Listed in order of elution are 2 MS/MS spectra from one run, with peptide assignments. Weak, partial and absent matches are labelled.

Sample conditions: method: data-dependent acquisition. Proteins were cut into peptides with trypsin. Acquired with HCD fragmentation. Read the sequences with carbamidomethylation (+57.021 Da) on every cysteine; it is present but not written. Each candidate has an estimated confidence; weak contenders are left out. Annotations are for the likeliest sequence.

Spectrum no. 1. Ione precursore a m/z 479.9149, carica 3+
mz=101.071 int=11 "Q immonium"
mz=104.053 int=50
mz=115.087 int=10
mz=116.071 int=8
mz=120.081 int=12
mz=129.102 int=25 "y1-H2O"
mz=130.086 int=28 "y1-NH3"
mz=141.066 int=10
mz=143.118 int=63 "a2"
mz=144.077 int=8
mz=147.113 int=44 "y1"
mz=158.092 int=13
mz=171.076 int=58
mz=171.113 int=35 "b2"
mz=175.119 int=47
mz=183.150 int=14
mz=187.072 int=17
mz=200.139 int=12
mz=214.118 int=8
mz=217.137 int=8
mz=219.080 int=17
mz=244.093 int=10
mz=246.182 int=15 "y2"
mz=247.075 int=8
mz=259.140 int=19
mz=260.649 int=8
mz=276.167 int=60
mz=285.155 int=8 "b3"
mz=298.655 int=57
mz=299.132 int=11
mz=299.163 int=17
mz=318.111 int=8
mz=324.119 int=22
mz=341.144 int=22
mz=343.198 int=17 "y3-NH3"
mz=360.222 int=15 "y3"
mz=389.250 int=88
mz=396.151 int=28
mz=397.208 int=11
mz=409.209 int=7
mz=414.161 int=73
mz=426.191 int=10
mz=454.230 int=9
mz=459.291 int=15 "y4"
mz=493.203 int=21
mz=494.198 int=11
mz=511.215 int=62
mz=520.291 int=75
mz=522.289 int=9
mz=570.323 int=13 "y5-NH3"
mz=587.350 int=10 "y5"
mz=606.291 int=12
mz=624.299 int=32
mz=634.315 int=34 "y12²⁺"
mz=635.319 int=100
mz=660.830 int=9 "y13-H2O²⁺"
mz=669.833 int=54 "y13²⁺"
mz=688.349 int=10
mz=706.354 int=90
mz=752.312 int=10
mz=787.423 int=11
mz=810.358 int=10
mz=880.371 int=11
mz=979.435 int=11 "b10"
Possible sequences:
1. VANLGSLGDQVNVK and an aluminium ion in place of three protons (+23.958 Da), position not fixed by the fragments (confidence 0.90)

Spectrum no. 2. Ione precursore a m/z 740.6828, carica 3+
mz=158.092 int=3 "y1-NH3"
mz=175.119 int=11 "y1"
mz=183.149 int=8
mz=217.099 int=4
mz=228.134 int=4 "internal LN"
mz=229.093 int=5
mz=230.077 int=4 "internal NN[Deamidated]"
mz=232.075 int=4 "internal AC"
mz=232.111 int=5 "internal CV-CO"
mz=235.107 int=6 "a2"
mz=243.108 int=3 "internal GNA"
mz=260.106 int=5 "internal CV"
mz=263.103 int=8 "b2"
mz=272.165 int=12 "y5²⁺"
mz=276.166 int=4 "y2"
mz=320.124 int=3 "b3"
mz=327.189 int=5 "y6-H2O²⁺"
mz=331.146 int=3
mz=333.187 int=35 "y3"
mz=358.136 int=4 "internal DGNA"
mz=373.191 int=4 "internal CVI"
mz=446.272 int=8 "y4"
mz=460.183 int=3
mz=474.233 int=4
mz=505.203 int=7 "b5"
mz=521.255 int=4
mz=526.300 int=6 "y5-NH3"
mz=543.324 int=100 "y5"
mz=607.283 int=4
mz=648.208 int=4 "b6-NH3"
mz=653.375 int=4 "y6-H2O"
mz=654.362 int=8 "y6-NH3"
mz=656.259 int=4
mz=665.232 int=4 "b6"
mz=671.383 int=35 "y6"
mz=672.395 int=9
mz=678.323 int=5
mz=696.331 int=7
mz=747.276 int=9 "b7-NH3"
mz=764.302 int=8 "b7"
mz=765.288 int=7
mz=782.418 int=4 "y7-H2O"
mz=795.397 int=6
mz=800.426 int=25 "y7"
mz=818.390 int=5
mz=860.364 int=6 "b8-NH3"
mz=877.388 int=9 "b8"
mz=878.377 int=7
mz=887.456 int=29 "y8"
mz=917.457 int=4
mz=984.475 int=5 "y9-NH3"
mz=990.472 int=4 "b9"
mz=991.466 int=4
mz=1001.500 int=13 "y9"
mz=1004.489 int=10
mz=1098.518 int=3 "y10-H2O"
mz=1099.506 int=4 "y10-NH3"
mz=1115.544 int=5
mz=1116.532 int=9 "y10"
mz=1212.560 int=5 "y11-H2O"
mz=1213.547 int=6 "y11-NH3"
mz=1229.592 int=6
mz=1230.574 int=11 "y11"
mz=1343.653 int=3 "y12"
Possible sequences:
1. FDGNACVILNN[Deamidated]NSEQPIGTR (confidence 0.35)
2. FDGNACVLLNN[Deamidated]NSEQPIGTR (confidence 0.35)
3. FDGNACVILN[Deamidated]NNSEQPIGTR (confidence 0.30)